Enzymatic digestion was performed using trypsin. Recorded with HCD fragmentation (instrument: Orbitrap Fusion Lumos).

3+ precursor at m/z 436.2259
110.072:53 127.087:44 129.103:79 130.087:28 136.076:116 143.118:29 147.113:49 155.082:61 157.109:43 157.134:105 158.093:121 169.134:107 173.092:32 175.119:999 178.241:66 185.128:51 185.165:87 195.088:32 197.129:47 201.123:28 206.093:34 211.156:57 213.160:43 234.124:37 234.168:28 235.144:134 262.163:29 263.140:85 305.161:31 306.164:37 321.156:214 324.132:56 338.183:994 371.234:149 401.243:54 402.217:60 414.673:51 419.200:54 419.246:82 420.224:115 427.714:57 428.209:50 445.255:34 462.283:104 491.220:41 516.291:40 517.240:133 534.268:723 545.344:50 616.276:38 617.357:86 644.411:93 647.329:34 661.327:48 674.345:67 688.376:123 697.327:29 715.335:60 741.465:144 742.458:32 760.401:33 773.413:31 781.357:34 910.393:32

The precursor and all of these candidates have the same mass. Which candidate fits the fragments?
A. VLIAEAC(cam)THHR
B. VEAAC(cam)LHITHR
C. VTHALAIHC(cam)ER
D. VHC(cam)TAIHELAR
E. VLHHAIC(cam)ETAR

A: VLIAEAC(cam)THHR. Matched b and y ions: 5 for A, 2 for B, 3 for C, 1 for D and 2 for E.

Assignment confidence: 0.90
Fragment assignments:
175.119  y1
781.357  y6
910.393  y7
491.220  y8++
213.160  b2
157.109  y1-H2O
158.093  y1-NH3
185.165  a2
110.072  imm. H